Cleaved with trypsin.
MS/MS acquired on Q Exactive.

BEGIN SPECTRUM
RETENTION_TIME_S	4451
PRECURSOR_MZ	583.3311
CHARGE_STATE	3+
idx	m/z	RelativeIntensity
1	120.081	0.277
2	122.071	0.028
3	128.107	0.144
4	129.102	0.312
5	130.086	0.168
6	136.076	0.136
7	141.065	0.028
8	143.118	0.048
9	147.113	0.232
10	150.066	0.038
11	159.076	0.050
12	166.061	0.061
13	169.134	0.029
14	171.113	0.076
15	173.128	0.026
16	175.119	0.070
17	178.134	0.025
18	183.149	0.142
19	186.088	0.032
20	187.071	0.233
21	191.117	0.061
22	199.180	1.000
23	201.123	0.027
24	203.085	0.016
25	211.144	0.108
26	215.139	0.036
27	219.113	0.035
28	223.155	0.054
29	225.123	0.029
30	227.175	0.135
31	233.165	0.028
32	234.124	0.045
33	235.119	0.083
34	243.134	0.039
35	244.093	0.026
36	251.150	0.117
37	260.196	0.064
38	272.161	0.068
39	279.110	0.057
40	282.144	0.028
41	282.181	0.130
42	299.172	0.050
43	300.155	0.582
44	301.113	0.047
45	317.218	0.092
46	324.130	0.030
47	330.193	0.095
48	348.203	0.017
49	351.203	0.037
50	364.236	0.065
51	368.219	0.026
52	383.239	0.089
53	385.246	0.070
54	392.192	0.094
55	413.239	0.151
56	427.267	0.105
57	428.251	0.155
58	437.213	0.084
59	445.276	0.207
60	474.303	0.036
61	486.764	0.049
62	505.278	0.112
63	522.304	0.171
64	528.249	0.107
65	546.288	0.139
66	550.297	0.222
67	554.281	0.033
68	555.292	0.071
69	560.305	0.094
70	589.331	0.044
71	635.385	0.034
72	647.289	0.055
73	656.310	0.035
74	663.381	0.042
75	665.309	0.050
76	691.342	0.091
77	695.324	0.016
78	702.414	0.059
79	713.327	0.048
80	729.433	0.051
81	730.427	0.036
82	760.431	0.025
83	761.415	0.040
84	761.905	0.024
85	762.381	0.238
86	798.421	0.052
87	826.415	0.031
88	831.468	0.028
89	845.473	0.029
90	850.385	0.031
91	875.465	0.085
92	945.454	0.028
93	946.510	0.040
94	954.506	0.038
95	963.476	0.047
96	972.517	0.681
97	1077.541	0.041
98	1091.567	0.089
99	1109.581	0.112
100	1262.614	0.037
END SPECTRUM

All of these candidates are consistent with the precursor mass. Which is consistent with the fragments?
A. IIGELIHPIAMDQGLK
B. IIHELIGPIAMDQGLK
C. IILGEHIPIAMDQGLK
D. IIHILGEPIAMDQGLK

A.

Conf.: very strong, 99%
Assigned peaks: y1 = 147.113; y2 = 260.196; y3 = 317.218; y4 = 445.276; y5 = 560.305; y6 = 691.342; y7 = 762.381; y8 = 875.465; y9 = 972.517; y9++ = 486.764; y10 = 1109.581; y10++ = 555.292; y14++ = 761.415; b2 = 227.175; b4 = 413.239; y1-H2O = 129.102; y1-NH3 = 130.086; y4-H2O = 427.267; y4-NH3 = 428.251; y9-H2O = 954.506; y10-H2O = 1091.567; y10-H2O++ = 546.288; a2 = 199.180; a4 = 385.246; internal IG-CO = 143.118; internal GE-CO = 159.076; internal IG = 171.113; internal PI-CO = 183.149; internal QG = 186.088; internal GE = 187.071; internal AM = 203.085; internal PI = 211.144; internal EL-CO = 215.139; internal IH-CO = 223.155; internal EL-H2O = 225.123; internal HP = 235.119; internal EL = 243.134; internal DQ = 244.093; internal IH = 251.150; internal IGE-H2O = 282.144; internal PIA = 282.181; internal QGL = 299.172; internal IGE = 300.155; internal DQG = 301.113; internal IHP = 348.203; internal LIH = 364.236; internal PIAMD = 528.249; internal PIAMDQ = 656.310